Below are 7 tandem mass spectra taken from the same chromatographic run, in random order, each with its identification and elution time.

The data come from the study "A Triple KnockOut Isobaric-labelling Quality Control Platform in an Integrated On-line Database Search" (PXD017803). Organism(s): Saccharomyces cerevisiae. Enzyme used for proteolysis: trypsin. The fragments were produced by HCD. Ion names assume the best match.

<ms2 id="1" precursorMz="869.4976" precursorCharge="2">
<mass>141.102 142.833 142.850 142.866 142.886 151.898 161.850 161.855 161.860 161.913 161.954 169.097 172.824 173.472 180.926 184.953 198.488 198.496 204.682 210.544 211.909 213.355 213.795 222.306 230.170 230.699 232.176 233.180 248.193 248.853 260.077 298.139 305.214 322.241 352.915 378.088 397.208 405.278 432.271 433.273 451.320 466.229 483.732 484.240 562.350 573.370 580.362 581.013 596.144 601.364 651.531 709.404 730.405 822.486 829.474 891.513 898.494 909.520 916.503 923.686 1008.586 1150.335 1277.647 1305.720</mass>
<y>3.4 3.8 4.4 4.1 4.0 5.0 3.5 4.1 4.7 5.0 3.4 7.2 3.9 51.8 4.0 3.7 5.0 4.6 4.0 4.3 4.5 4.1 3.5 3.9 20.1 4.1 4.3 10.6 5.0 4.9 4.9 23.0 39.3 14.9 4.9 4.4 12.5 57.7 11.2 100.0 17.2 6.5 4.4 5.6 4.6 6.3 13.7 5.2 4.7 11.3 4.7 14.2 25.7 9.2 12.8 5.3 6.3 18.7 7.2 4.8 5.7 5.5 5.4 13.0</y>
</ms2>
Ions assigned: 141.102 -> int PA-CO; 169.097 -> int PA; 298.139 -> int PAE; 305.214 -> tag ion; 397.208 -> int PAEV; 405.278 -> a1; 433.273 -> b1; 451.320 -> y1; 484.240 -> int PAEVS; 562.350 -> y2-H2O; 573.370 -> a3; 580.362 -> y2; 601.364 -> b3; 709.404 -> y3; 730.405 -> b4; 822.486 -> y4; 829.474 -> b5; 891.513 -> y5-H2O; 898.494 -> b6-H2O; 909.520 -> y5; 916.503 -> b6; 1008.586 -> y6; 1305.720 -> y9
Peptide call: (itraq8)-QPAEVSIEEK(itraq8) (0.99)
RT (min): 10.9

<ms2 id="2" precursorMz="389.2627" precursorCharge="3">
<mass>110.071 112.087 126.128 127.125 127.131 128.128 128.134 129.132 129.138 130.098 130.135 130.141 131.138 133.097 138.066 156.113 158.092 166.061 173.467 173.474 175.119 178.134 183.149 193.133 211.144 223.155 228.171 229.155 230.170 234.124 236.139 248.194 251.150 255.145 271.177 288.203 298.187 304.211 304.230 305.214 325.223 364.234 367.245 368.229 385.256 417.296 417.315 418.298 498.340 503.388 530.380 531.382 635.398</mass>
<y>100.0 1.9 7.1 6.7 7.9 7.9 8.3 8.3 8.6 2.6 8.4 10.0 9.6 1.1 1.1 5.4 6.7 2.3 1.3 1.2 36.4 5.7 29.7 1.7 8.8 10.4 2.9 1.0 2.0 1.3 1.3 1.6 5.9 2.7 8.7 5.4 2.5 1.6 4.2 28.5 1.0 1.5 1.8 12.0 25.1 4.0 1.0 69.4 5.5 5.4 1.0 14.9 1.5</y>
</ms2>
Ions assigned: 110.071 -> imm. H; 112.087 -> imm. R-NH3; 158.092 -> y1-NH3; 175.119 -> y1; 183.149 -> int IP-CO; 193.133 -> y3++; 211.144 -> int IP; 223.155 -> int IH-CO; 251.150 -> int IH; 271.177 -> y2-NH3; 288.203 -> y2; 305.214 -> tag ion; 364.234 -> int IHI; 367.245 -> y3-H2O; 368.229 -> y3-NH3; 385.256 -> y3; 418.298 -> b1; 498.340 -> y4; 503.388 -> a2; 531.382 -> b2; 635.398 -> y5
Peptide call: (itraq8)-LIHIPIR (0.99)
RT (min): 19.6

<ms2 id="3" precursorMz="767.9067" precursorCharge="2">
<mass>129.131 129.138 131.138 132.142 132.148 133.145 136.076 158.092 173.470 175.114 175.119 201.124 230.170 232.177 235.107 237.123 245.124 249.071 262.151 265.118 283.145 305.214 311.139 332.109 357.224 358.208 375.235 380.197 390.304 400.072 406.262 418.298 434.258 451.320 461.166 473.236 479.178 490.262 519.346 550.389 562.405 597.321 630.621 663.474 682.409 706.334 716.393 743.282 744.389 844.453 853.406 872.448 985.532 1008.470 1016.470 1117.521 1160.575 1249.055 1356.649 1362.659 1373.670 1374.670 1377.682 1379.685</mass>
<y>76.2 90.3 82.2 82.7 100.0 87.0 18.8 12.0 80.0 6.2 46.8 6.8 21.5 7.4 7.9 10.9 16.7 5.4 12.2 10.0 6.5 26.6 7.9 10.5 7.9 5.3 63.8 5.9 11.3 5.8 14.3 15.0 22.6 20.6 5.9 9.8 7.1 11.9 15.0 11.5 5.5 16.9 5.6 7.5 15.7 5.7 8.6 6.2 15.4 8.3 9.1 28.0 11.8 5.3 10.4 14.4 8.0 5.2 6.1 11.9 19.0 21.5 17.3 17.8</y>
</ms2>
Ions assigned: 136.076 -> imm. Y; 158.092 -> y1-NH3; 175.119 -> y1; 245.124 -> y2-NH3; 262.151 -> y2; 305.214 -> tag ion; 332.109 -> int SED; 357.224 -> y3-H2O; 358.208 -> y3-NH3; 375.235 -> y3; 390.304 -> a1; 418.298 -> b1; 473.236 -> y4-NH3; 479.178 -> int FSED; 490.262 -> y4; 519.346 -> b2; 682.409 -> b3; 706.334 -> y6; 853.406 -> y7; 1016.470 -> y8; 1117.521 -> y9; 1160.575 -> b7
Peptide call: (itraq8)-LTYFSEDLSR (0.99)
RT (min): 25.0

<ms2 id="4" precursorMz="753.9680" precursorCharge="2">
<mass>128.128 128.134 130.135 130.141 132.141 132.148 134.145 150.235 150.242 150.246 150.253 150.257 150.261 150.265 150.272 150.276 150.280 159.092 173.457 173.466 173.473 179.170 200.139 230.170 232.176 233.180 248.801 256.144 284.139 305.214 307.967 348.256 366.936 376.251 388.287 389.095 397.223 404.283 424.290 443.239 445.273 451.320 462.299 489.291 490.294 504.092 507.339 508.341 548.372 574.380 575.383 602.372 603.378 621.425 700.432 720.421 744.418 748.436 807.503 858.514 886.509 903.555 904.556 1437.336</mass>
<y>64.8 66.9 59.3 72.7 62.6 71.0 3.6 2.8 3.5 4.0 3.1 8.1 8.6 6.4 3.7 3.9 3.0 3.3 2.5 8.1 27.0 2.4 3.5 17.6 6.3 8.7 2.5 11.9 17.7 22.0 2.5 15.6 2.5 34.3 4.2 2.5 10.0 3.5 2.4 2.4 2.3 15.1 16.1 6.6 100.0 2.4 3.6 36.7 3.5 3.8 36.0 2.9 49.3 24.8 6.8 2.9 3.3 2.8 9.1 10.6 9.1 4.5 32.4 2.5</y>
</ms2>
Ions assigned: 159.092 -> imm. W; 305.214 -> tag ion; 348.256 -> a1; 376.251 -> b1; 397.223 -> int LPW; 451.320 -> y1; 462.299 -> a2; 490.294 -> b2; 508.341 -> y2; 575.383 -> a3; 603.378 -> b3; 621.425 -> y3; 700.432 -> b4; 807.503 -> y4; 858.514 -> a5; 886.509 -> b5; 904.556 -> y5
Peptide call: (itraq8)-ANLPWLGK(itraq8) (0.99)
RT (min): 30.0

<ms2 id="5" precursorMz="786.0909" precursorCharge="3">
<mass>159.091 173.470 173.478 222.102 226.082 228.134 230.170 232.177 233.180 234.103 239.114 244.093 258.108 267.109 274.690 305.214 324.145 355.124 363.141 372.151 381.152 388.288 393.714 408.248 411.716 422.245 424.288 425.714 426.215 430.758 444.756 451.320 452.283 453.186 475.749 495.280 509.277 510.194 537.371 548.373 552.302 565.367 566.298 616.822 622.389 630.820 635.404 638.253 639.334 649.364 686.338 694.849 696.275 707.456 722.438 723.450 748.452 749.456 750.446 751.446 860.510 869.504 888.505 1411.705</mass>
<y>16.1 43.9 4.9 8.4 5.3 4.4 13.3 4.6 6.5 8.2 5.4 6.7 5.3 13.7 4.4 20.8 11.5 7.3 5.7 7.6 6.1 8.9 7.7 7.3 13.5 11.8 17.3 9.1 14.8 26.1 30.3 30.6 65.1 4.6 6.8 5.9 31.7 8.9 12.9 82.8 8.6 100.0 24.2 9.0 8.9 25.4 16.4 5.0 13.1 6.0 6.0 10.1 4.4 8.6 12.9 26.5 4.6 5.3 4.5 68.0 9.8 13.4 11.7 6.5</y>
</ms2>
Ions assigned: 159.091 -> imm. W; 226.082 -> int EN-H2O; 228.134 -> int QV; 239.114 -> int HE-CO; 244.093 -> int EN; 258.108 -> int EQ; 267.109 -> int HE; 274.690 -> y2++; 305.214 -> tag ion; 324.145 -> int WH; 363.141 -> int HEN-H2O; 372.151 -> int NEQ; 381.152 -> int HEN; 424.288 -> a1; 444.756 -> b4++; 451.320 -> y1; 452.283 -> b1; 453.186 -> int WHE; 509.277 -> b5++; 510.194 -> int HENE; 537.371 -> a2; 548.373 -> y2; 565.367 -> b2; 566.298 -> b6++; 630.820 -> b7++; 635.404 -> y3; 686.338 -> b8-NH3++; 694.849 -> b8++; 722.438 -> y4; 723.450 -> a3; 751.446 -> b3; 860.510 -> a4; 869.504 -> y5; 888.505 -> b4
Peptide call: (itraq8)-FLWHENEQVFSSPK(itraq8) (0.99)
RT (min): 28.9

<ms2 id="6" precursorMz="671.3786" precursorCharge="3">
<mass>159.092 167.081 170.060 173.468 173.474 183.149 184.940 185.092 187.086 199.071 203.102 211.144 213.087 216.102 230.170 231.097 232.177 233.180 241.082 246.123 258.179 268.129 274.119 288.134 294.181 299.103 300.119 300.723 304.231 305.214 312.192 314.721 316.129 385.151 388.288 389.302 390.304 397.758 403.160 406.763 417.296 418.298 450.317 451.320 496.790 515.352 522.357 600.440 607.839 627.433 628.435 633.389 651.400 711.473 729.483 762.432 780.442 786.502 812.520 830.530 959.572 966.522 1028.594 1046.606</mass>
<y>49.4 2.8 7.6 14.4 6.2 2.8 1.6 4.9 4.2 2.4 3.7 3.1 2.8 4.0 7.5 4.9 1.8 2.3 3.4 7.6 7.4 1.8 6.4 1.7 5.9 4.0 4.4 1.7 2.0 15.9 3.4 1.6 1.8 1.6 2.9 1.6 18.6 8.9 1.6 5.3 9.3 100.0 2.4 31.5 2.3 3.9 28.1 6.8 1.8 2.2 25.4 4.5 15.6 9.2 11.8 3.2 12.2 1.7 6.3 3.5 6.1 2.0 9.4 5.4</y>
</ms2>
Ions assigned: 159.092 -> imm. W; 183.149 -> int PL-CO; 185.092 -> int TT-H2O; 203.102 -> int TT; 211.144 -> int PL; 213.087 -> int TE-H2O; 231.097 -> int TE; 246.123 -> int SW-CO; 274.119 -> int SW; 288.134 -> int WE-CO; 294.181 -> int PLT-H2O; 305.214 -> tag ion; 312.192 -> int PLT; 316.129 -> int WE; 385.151 -> int ESW-H2O; 390.304 -> a1; 403.160 -> int ESW; 418.298 -> b1; 451.320 -> y1; 515.352 -> b2; 522.357 -> y2; 600.440 -> a3; 628.435 -> b3; 633.389 -> y3-H2O; 651.400 -> y3; 711.473 -> b4-H2O; 729.483 -> b4; 762.432 -> y4-H2O; 780.442 -> y4; 812.520 -> b5-H2O; 830.530 -> b5; 959.572 -> b6; 966.522 -> y5; 1028.594 -> b7-H2O; 1046.606 -> b7
Peptide call: (itraq8)-LPLTTESWEEAK(itraq8) (0.99)
RT (min): 31.4

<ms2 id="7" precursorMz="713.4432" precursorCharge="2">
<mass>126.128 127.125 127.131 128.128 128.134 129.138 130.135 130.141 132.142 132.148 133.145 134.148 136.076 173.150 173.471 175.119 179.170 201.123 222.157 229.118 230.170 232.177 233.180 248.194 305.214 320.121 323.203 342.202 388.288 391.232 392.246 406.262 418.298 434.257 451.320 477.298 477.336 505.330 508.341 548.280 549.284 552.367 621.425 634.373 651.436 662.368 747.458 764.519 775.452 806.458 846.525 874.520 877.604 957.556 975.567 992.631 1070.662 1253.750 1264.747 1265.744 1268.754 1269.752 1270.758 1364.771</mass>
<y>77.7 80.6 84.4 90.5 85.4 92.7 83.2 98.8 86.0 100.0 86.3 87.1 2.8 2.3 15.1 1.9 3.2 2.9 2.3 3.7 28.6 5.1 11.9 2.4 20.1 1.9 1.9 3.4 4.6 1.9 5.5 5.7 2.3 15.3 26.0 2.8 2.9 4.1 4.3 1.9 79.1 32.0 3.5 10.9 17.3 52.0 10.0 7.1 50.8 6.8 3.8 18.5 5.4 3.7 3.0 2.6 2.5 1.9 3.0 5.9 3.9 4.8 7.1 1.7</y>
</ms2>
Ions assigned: 305.214 -> tag ion; 342.202 -> int DLL; 406.262 -> a1; 434.257 -> b1; 451.320 -> y1; 549.284 -> b2; 552.367 -> y2; 634.373 -> a3; 651.436 -> y3; 662.368 -> b3; 747.458 -> a4; 764.519 -> y4; 775.452 -> b4; 846.525 -> a5; 874.520 -> b5; 877.604 -> y5; 957.556 -> b6-H2O; 975.567 -> b6; 992.631 -> y6
Peptide call: (itraq8)-EDLLVTK(itraq8) (0.99)
RT (min): 18.5